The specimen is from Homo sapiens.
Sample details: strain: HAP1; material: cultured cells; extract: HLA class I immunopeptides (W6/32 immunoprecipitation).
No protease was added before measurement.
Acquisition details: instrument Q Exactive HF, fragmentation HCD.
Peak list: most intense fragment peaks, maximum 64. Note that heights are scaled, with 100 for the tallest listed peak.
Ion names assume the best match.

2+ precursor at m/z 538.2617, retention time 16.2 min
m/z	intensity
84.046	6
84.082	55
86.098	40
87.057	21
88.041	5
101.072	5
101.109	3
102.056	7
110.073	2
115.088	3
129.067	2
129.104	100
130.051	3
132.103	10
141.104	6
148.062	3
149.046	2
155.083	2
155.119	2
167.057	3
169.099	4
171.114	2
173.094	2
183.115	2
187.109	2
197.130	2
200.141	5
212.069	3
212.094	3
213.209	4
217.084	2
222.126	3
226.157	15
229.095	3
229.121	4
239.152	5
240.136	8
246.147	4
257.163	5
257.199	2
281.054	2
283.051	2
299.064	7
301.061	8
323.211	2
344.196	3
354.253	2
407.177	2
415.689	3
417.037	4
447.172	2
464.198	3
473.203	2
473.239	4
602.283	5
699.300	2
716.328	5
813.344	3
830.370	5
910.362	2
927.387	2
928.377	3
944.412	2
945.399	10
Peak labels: 84.05 (Imm-E-H2O) | 84.08 (Imm-K-NH3) | 86.10 (Imm-L/I) | 87.06 (Imm-N) | 101.07 (Imm-Q) | 101.11 (a1) | 102.06 (Imm-E) | 132.10 (y1) | 229.12 (y2-NH3) | 239.15 (b2-H2O) | 240.14 (b2-NH3) | 246.15 (y2) | 257.16 (b2) | 344.20 (b3) | 407.18 (b7-NH3 2+) | 415.69 (b7 2+) | 464.20 (b8-NH3 2+) | 473.24 (b4) | 602.28 (b5) | 699.30 (b6-NH3) | 716.33 (b6) | 813.34 (b7-NH3) | 830.37 (b7) | 927.39 (b8-NH3) | 944.41 (b8)
Candidate: KQSEENNNL (confidence 99%)
Formula: C42H70N14O19 | Calculated mass: 1074.4942 Da | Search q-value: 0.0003 | Protein match: Retrotransposon-derived protein PEG10 (PEG10, Q86TG7) | Species: Homo sapiens | Precursor neutral mass: 1074.509 Da | Residues the ladder does not order: K1-Q2